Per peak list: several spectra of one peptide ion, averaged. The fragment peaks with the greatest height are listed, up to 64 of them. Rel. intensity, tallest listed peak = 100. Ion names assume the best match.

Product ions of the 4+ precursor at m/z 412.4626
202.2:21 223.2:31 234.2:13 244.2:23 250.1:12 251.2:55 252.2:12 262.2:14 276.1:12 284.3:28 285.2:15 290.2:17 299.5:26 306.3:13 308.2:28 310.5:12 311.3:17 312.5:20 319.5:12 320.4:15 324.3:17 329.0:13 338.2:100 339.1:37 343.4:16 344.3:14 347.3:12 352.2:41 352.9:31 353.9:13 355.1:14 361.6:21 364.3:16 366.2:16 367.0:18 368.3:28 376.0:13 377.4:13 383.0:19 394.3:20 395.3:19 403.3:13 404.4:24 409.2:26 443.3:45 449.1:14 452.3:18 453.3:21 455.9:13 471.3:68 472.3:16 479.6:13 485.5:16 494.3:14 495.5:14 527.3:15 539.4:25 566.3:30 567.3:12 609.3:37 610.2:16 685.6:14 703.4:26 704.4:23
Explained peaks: 338.2 = y2, 453.3 = y3, 566.3 = y4, 703.4 = y5, 352.2 = y5++, 452.3 = y7++, 539.4 = y9++, 251.2 = b2, 308.2 = b3, 471.3 = b4, 290.2 = b3-H2O, 223.2 = a2, 443.3 = a4 or y7-H2O++, 472.3 = b4 13C, 567.3 = y4 13C
Peptide call: HIGYVSSSLHLDYR [0.99]
PTMs: none
Intensity explained: 38%
Backbone bonds with an ion: 9 of 13
Order not shown by the fragments: H1-I2, S8-L9, Y13-R14

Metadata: The sample originates from Escherichia coli. Fragmentation | HCD. Fragment masses are of low resolution, good to about 0.5 m/z.